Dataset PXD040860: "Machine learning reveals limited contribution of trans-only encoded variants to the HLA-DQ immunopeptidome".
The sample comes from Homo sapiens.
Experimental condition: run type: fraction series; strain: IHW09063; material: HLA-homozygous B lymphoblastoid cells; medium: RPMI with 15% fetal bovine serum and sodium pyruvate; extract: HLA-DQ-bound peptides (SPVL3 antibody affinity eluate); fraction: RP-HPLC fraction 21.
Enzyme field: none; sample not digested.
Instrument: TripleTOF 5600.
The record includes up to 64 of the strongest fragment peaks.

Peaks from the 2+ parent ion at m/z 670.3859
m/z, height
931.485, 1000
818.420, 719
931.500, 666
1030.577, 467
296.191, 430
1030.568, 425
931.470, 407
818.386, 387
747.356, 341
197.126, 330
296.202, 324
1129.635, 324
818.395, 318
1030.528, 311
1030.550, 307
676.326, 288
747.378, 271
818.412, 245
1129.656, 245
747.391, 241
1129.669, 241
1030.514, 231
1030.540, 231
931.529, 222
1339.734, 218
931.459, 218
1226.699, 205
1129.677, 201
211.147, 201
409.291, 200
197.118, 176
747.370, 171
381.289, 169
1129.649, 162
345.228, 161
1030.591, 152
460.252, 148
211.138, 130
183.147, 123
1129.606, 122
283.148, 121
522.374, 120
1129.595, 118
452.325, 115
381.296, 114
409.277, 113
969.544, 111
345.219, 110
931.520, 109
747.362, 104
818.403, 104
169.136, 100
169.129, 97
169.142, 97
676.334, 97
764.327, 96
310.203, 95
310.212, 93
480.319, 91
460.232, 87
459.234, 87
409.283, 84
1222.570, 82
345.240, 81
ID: IPVVIAASEDRLG
Estimated confidence: secure
Formula: C59H102N16O19
Theoretical neutral mass: 1338.7507 Da
Bond coverage: 9 of 12
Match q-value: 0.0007
Neutral mass: 1338.757 Da
Order not fixed by the main ion series: S8-E9, R11-G13
Identified fragments: 931.485 y9; 296.202 int PVV; 1129.635 y11; 1030.550 y10; 676.326 y6; 1226.699 y12; 211.147 b2; 381.289 a4; 345.228 y3; 460.252 y4; 183.147 a2; 522.374 b5; 747.362 y7; 818.403 y8; 310.212 b3; 480.319 int PVVIA; 409.283 b4